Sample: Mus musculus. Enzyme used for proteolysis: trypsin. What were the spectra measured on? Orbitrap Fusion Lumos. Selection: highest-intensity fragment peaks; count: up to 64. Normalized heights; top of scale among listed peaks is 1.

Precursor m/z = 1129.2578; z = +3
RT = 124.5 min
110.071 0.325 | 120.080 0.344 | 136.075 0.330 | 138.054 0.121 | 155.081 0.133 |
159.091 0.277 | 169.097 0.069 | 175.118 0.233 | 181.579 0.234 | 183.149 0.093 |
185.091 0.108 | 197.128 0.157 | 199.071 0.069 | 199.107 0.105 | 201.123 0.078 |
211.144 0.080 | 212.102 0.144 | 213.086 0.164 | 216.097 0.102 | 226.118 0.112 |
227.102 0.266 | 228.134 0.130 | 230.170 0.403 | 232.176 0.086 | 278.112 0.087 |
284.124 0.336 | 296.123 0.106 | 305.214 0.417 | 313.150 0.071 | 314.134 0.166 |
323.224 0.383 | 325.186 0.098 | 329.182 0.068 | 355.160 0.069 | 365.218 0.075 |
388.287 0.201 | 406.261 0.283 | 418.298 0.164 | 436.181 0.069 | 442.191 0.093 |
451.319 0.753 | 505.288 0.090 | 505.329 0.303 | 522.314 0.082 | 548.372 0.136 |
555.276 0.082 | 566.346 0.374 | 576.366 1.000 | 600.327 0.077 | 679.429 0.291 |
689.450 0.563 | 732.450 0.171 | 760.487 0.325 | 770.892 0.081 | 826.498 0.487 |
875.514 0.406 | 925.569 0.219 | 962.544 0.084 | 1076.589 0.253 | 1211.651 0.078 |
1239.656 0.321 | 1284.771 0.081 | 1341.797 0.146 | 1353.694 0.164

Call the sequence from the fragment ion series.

The precursor appears at m/z 1129.2578 with charge 3+; its neutral mass is 3384.752 Da.

y ions, from the C-terminus, starting at water plus a proton (19.018):
y1 451.319: +432.301 = K(+304.21)
y2 566.346: +115.027 = D
y3 679.429: +113.083 = L/I
y4 826.498: +147.069 = F
y5 925.569: +99.071 = V
From the last y ion to the whole peptide (MH+): 2460.19 = an unassigned stretch

In the b series, reading runs from the N-terminus and begins at a proton (1.007):
b1 406.261: +405.254 = T with the terminal +304.21
b2 505.329: +99.068 = V
b3 576.366: +71.037 = A
b4 689.450: +113.084 = L/I
b5 760.487: +71.037 = A
b6 875.514: +115.027 = D
b7 962.544: +87.030 = S
b8 1076.589: +114.045 = N
b9 1239.656: +163.067 = Y
b10 1353.694: +114.038 = N

b 1353.694 plus y 925.569 differs from the neutral mass plus two protons by 1107.50 = an unassigned stretch

What the steps support is (+304.21)-TVALADSNYN[1107.50 Da]VFLDK(+304.21); they leave the rest open. Read L as L or I.

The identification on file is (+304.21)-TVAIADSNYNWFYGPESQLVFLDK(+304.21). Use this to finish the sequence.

1107.50 Da is WFYGPESQL, whose residues add up to 1107.503.
Total: 3384.753 Da calculated, 3384.752 Da from the precursor.

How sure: confident, 99%
Assigned peaks:
| m/z | ion |
|---|---|
| 120.080 | imm(F) |
| 136.075 | imm(Y) |
| 155.081 | GP internal |
| 159.091 | imm(W) |
| 199.107 | PE-CO internal |
| 216.097 | SQ internal |
| 227.102 | PE internal |
| 278.112 | NY internal |
| 284.124 | GPE internal |
| 296.123 | PES-H2O internal |
| 305.214 | intact tag |
| 314.134 | PES internal |
| 329.182 | SQL internal |
| 406.261 | b1+ |
| 442.191 | PESQ internal |
| 451.319 | y1+ |
| 505.329 | b2+ |
| 548.372 | a3+ |
| 555.276 | PESQL internal |
| 566.346 | y2+ |
| 576.366 | b3+ |
| 679.429 | y3+ |
| 689.450 | b4+ |
| 760.487 | b5+ |
| 826.498 | y4+ |
| 875.514 | b6+ |
| 925.569 | y5+ |
| 962.544 | b7+ |
| 1076.589 | b8+ |
| 1211.651 | a9+ |
| 1239.656 | b9+ |
| 1353.694 | b10+ |